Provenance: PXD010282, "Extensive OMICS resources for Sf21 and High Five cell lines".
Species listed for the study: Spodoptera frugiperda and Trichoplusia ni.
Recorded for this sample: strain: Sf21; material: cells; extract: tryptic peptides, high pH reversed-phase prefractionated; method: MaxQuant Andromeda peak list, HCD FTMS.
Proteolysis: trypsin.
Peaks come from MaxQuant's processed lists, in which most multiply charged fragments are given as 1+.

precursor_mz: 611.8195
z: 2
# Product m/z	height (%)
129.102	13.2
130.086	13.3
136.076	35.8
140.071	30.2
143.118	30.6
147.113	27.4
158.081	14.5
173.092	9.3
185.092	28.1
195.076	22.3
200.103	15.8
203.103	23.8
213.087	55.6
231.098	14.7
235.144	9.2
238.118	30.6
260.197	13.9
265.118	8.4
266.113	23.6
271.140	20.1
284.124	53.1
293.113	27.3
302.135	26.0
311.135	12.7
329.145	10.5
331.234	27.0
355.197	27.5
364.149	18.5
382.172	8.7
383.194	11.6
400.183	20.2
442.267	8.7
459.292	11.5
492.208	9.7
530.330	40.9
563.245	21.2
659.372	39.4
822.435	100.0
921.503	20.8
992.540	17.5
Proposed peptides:
1. ETAVYEAQAIK - 0.99
Modifications: none
Precursor mass error: +0.3 ppm
Intensity explained: 74%
Backbone bonds with an ion: 9 of 10
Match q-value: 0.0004
Precursor neutral mass: 1221.624 Da
Stretches of unproven order: E1-T2
Annotation: [(822.435, "y7"), (213.087, "b2-H2O"), (284.124, "b3-H2O"), (530.330, "y5"), (659.372, "y6"), (136.076, "imm Y"), (147.113, "y1"), (293.113, "internal-YE"), (331.234, "y3"), (302.135, "b3"), (203.103, "a2"), (921.503, "y8"), (400.183, "internal-EAQA"), (271.140, "internal-AQA"), (364.149, "internal-YEA"), (992.540, "y9"), (200.103, "internal-AQ"), (231.098, "b2"), (260.197, "y2"), (130.086, "y1-NH3"), (129.102, "y1-H2O"), (311.135, "internal-EAQ-H2O"), (383.194, "b4-H2O"), (459.292, "y4"), (329.145, "internal-EAQ"), (492.208, "internal-YEAQ"), (173.092, "internal-TA"), (442.267, "y4-NH3"), (265.118, "internal-YE-CO")]